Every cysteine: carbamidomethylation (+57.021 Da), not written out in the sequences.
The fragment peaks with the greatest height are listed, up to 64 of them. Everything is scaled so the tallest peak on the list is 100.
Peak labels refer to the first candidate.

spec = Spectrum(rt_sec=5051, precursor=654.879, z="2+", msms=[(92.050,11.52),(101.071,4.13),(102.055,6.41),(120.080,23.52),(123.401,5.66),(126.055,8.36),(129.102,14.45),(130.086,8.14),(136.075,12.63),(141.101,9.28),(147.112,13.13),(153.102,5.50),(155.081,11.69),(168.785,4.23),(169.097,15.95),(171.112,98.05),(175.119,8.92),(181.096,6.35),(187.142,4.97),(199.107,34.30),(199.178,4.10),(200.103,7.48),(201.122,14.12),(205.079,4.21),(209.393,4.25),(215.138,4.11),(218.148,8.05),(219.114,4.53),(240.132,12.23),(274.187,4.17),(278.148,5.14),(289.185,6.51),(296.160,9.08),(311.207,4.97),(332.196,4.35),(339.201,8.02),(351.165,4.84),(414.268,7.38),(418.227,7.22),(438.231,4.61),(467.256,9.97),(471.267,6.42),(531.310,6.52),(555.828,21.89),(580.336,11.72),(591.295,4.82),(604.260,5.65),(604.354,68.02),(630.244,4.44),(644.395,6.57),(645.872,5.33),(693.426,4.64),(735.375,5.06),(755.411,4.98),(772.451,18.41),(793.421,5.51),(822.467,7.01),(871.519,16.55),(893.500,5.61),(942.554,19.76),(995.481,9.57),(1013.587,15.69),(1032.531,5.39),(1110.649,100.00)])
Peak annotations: [(101.07, "Imm-Q"), (102.06, "Imm-E"), (129.10, "y1-H2O"), (130.09, "y1-NH3"), (141.10, "internal-PA-CO"), (147.11, "y1"), (169.10, "internal-PA"), (171.11, "a2"), (181.10, "b2-H2O"), (199.11, "b2"), (201.12, "y2-NH3"), (218.15, "y2"), (240.13, "internal-PAA"), (278.15, "b3-H2O"), (289.19, "y3"), (296.16, "b3"), (339.20, "internal-PAAV"), (418.23, "y4"), (438.23, "b5"), (467.26, "internal-PAAVQ"), (531.31, "y5"), (555.83, "y11++"), (604.35, "y12++"), (644.40, "y6"), (645.87, "precursor-H2O++"), (772.45, "y7"), (871.52, "y8"), (942.55, "y9"), (1013.59, "y10"), (1110.65, "y11")]
Peptide candidates:
1. TPPAAVQLLEAAK - 0.99
Mods: none | Chemical formula: C59H101N15O18 | Matched intensity: 71% | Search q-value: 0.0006 | Order taken from the database: none

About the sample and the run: Digestion was done with trypsin. The fragmentation method was HCD, and the measurements were made on Q Exactive.